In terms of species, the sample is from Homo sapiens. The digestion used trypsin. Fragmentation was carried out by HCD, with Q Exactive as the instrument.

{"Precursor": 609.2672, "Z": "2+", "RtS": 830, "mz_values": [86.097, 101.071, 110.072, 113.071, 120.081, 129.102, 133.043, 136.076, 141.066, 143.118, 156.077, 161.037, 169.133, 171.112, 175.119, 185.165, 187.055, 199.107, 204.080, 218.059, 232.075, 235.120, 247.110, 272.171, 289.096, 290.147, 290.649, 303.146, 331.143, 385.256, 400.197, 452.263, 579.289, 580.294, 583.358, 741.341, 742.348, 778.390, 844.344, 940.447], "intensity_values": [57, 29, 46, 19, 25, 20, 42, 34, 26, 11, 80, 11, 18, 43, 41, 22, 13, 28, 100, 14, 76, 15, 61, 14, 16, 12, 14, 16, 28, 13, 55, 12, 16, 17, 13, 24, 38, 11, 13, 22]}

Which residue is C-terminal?
Residue: histidine (H).

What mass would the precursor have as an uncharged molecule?
(m/z − 1.00728) × 2 = 1216.520 Da.

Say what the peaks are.
156.077 y(1) | 303.146 y(2) | 400.197 y(3) | 232.075 b(2) | 331.143 b(3) | 133.043 a(1) | 204.080 a(2) | 101.071 imm. Q | 110.072 imm. H | 120.081 imm. F

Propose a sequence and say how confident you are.
C(+57.02)AVGAAC(+57.02)QPFH (prob. 99%)

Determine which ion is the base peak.
m/z 204.080 is assigned as a(2), that is, the first 2 residues (CA), charge 1+, minus CO.

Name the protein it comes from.
Folate receptor alpha (FOLR1, P15328), residues 169 to 179.

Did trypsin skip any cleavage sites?
None present.

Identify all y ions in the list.
y1, y2 and y3.